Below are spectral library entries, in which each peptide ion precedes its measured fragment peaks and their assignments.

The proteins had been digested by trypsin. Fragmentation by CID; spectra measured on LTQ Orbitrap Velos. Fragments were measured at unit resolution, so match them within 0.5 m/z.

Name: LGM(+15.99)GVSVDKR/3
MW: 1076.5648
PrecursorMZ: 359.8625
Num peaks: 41
143.3 2
152.0 1
171.1 4 b2
175.1 2
223.7 1
259.2 1
261.1 1
269.0 2
270.1 1
271.0 2
282.0 2
299.1 2
303.1 14 y2
304.2 1
322.2 1
325.1 1
332.4 2
333.2 2
338.6 17
341.2 2
342.2 2
343.2 2
350.5 3
351.3 2
352.5 2
353.3 5
380.9 14 y7++
408.0 8
408.8 2
418.3 2 y3
422.4 5
450.9 12
454.4 46 y8++
455.4 1
474.0 3
482.9 100 y9++
483.8 2
505.4 2
604.4 3 y5
605.4 2
662.4 2
Match confidence: almost certain